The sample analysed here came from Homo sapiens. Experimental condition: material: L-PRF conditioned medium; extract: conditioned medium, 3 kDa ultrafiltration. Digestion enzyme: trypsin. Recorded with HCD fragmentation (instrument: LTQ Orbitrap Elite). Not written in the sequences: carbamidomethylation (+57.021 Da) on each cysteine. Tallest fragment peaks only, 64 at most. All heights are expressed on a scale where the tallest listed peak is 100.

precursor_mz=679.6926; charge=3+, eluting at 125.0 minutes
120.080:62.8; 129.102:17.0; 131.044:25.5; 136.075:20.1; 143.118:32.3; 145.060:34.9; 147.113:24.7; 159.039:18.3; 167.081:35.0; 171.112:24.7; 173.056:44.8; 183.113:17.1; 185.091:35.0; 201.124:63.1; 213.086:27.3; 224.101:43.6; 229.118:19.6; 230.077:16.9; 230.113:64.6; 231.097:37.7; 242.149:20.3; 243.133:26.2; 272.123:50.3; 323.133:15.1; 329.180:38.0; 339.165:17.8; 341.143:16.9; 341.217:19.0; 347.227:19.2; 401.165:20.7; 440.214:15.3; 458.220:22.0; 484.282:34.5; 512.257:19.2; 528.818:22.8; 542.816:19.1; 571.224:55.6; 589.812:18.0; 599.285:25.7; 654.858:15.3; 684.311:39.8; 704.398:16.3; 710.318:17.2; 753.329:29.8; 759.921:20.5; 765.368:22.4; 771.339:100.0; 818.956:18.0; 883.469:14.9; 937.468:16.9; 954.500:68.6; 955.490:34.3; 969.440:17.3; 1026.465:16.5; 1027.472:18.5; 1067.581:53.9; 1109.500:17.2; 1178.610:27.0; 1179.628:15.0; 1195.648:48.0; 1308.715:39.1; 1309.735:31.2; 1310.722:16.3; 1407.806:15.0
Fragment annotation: 147.113 (y1+), 347.227 (y3+), 484.282 (y4+), 954.500 (y8+), 1067.581 (y9+), 1195.648 (y10+), 1308.715 (y11+), 654.858 (y11++), 1407.806 (y12+), 704.398 (y12++), 818.956 (y14++), 883.469 (y15++), 159.039 (b1+), 272.123 (b2+), 401.165 (b3+), 129.102 (y1-H2O+), 937.468 (y8-NH3+), 1178.610 (y10-NH3+), 589.812 (y10-NH3++), 759.921 (y13-NH3++), 131.044 (a1+), 329.180 (internal TQV), 341.217 (internal QVI), 458.220 (internal ETQV)
What it could be:
1) (carb)-DLETQVIQLNEQVHSLK (moderate, 75%)
Precursor neutral mass: 2036.056 Da